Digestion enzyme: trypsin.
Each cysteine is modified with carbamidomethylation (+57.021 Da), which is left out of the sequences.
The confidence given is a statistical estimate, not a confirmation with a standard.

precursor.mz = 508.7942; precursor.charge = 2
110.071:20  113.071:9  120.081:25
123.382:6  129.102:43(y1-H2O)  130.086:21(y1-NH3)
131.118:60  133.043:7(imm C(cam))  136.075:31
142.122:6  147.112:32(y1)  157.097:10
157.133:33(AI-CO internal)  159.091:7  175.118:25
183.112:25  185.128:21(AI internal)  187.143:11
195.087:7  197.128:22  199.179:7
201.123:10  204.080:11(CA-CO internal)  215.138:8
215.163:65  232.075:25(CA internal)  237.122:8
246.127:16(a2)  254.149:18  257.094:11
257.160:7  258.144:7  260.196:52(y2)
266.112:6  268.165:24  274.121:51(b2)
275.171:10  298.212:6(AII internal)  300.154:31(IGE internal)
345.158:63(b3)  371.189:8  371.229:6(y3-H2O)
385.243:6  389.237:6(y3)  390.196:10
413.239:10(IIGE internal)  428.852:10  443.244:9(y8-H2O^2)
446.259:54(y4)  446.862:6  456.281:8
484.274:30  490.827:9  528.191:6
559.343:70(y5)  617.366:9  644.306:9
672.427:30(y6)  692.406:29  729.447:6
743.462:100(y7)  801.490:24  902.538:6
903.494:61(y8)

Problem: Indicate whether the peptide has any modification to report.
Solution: No reportable modification.

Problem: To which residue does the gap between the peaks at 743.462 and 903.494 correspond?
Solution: The gap equals 160.032 and corresponds to cysteine (C) with carbamidomethylation, which has a residue mass of 160.031.

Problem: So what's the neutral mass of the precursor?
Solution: By the relation M = (m/z − 1.00728) × 2, M is 1015.574 Da.

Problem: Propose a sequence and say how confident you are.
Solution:
1) ICAIIGEIK	secure, 99%

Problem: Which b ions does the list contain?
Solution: b2 and b3.